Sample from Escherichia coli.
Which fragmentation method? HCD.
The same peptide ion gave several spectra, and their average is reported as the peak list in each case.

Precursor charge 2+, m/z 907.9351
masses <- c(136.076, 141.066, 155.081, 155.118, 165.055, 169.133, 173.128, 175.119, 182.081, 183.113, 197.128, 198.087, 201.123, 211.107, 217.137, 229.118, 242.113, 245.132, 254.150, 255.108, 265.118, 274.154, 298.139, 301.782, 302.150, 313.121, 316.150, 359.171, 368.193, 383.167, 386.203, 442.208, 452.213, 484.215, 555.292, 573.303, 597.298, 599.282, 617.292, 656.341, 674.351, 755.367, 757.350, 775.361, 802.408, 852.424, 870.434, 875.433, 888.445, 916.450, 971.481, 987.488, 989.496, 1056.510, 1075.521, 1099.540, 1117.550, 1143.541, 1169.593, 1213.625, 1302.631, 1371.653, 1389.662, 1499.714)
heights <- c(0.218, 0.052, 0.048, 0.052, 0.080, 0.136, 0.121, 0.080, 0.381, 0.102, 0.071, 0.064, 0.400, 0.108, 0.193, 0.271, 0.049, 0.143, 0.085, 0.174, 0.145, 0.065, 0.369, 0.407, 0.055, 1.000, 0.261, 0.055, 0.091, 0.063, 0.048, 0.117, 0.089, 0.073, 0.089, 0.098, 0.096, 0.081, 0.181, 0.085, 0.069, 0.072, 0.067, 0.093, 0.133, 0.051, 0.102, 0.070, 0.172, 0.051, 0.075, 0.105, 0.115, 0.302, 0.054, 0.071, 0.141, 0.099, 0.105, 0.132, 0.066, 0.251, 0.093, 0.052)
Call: EVSPGFGTLTQGGASIMY 99%
Modified residues: none
Formula: C80H123N19O27S
Theoretical neutral mass: 1813.8557 Da
Share of listed intensity explained: 60%
Bonds covered: 11 of 17
Stretches of unproven order: E1-V2, P4-F6, G7-T8, G12-A14
Ions assigned:
y1: 182.081
y2: 313.121
y15: 1499.714
b2: 229.118
b3: 316.150
b6: 617.292
b8: 775.361
b9: 888.445
b10: 989.496
b11: 1117.550
b14: 1302.631
b15: 1389.662
b2-H2O: 211.107
b3-H2O: 298.139
b5-H2O: 452.213
b6-H2O: 599.282
b8-H2O: 757.350
b9-H2O: 870.434
b10-H2O: 971.481
b11-H2O: 1099.540
b15-H2O: 1371.653
a2: 201.123
internal PG: 155.081
internal IM-CO: 217.137
internal SPG: 242.113
internal IM: 245.132
internal PGF: 302.150
internal PGFG: 359.171
internal PGFGTL: 573.303
imm. Y: 136.076